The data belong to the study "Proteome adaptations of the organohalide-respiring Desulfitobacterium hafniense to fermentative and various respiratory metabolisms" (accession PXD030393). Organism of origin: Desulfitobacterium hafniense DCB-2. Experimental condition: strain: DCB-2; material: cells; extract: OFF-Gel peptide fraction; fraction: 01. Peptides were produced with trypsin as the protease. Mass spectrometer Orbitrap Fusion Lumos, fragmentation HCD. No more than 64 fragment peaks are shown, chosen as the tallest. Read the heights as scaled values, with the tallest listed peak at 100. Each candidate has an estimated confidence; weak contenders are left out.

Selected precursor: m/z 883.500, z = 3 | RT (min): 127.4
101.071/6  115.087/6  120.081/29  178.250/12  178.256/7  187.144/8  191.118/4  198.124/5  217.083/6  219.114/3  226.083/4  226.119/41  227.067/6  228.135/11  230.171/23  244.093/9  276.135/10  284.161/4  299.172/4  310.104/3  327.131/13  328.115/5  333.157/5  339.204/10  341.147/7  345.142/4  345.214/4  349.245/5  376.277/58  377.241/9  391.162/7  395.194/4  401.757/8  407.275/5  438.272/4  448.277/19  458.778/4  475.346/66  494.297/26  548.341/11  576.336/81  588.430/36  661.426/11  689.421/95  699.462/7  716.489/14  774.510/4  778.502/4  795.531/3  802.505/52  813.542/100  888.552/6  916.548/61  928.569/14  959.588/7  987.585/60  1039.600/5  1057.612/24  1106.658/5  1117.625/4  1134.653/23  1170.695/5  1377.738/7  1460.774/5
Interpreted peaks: 376.277 y1, 475.346 y2, 588.430 y3, 716.489 y4, 813.542 y5, 407.275 y5 2+, 928.569 y6, 1057.612 y7, 1170.695 y8, 377.241 b1, 448.277 b2, 576.336 b3, 689.421 b4, 802.505 b5, 916.548 b6, 987.585 b7, 1134.653 b8, 1377.738 b10, 699.462 y4-NH3, 1039.600 y7-H2O, 1117.625 b8-NH3, 1460.774 b11-H2O, 349.245 a1, 548.341 a3, 661.426 a4, 774.510 a5, 888.552 a6, 959.588 a7, 1106.658 a8, 191.118 AF-CO internal, 198.124 PQ-CO internal, 217.083 DT internal, 219.114 AF internal, 226.119 PQ internal, 228.135 LN internal, 244.093 QD internal, 276.135 FQ internal, 299.172 LNA internal, 327.131 QDT-H2O internal, 333.157 NAF internal, 339.204 PQI internal, 341.147 DPQ internal, 345.142 QDT internal, 391.162 FQD internal, 438.272 PQIV internal, 101.071 immonium Q, 120.081 immonium F, 230.171 intact tag
Candidate peptides:
#1 [TMT6plex]-FAQILNAFQDTIEDPQIVK[TMT6plex] - 99%
Share of listed intensity explained: 90%
Bonds covered: 17 of 18
Protein match: 4Fe-4S ferredoxin (Dhaf_0249, B8G0P8)
Species: Desulfitobacterium hafniense
Measured neutral mass: 2647.478 Da
Order not fixed by the main ion series: Q9-D10